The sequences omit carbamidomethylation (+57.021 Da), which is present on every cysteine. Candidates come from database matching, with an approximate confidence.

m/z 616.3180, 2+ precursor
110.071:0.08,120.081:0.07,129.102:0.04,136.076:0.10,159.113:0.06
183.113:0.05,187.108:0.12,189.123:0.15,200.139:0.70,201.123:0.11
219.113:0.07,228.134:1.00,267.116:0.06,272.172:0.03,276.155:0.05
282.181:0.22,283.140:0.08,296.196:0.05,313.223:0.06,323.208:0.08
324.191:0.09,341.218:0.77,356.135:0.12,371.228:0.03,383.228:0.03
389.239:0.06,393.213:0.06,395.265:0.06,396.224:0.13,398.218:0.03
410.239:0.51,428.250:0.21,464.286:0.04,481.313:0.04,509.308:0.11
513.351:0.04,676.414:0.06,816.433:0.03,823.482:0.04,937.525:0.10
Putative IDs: {"YMNFYKIPR": 0.90}
PTMs: none
Monoisotopic mass: 1230.6219 Da
Mass error: -0.4 ppm
Intensity explained: 9%
Bond coverage: 5 of 8
Peaks accounted for: 120.081 imm(F), 136.076 imm(Y), 267.116 a2, 272.172 y2, 513.351 y4, 676.414 y5, 823.482 y6, 937.525 y7

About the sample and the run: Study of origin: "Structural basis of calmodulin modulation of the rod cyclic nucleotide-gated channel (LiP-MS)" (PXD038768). Sample species: Bos taurus. Sample conditions: material: rod outer segment membranes. Peptides were generated by digestion with trypsin. The instrument in this experiment was Orbitrap Exploris 480; ions were fragmented by HCD.